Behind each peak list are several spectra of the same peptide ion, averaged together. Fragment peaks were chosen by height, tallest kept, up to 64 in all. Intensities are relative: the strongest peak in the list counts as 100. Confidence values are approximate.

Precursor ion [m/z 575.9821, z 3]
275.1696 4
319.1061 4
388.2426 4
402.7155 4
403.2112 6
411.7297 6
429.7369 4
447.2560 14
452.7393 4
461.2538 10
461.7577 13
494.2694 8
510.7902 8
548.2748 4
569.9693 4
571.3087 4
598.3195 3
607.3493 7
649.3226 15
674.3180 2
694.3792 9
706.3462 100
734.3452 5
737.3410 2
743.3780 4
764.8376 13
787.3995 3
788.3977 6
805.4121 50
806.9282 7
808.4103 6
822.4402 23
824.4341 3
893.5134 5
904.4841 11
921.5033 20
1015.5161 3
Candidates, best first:
#1 IKDHISQVVGTC[+57.0215]LQK	99%
Mods: carbamidomethylation on C12
Molecular formula: C74H128N22O23S
Calculated monoisotopic mass: 1724.9243 Da
Matched intensity: 83%
Residues the ladder does not order: K2-H4, Q14-K15
Fragment matches:
- y(2)+, 275.17
- int(GTC[+57.0215]), 319.11
- y(3)+, 388.24
- b(7)-H2O++, 402.72
- y(7)++, 403.21
- b(7)++, 411.73
- y(8)++, 452.74
- b(8)++, 461.25
- b(4)+, 494.27
- b(9)++, 510.79
- y(4)+, 548.27
- prec-H2O+++, 569.97
- b(5)+, 607.35
- y(5)+, 649.32
- b(6)+, 694.38
- y(6)+, 706.35
- y(13)-NH3++, 734.35
- y(7)-H2O+, 787.40
- y(7)-NH3+, 788.40
- y(7)+, 805.41
- y(14)++, 806.93
- b(7)+, 822.44
- a(8)+, 893.51
- y(8)+, 904.48
- b(8)+, 921.50
- y(9)-NH3+, 1015.52

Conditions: The sample originates from Zea mays. Fragmented using CID.